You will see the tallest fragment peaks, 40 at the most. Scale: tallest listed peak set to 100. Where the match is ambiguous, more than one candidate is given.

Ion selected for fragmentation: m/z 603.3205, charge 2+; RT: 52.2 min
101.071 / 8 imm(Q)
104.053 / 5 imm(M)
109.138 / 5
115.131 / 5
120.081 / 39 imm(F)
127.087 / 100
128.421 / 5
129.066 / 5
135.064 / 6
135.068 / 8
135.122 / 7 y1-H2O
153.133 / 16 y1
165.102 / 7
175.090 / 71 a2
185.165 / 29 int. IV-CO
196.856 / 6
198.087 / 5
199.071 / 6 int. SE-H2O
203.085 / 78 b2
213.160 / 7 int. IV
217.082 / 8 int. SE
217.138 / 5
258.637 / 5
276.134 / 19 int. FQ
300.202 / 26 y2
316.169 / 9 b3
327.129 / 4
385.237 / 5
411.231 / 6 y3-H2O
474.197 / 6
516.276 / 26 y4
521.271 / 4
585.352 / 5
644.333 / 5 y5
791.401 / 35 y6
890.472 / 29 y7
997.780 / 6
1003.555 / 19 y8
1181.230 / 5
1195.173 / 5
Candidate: AMIVFQSEFK(+6)
Confidence: 0.99
Other possibilities: -
PTMs: a heavy SILAC label on K10
Formula: C50[13C]6H86N12O15S
Calculated monoisotopic mass: 1204.6258 Da
Mass error: +0.6 ppm
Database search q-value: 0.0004
Protein: Tetraspanin-8 (Tspan8, Q8R3G9)
Position in protein: 141-150
Species: Mus musculus
Precursor neutral mass: 1204.626 Da
Residues the ladder does not order: A1-M2, S7-E8

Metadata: The analysed material came from Mus musculus. Sample details: treatment: germ-free. The digesting enzyme was trypsin. The spectra were recorded with HCD fragmentation.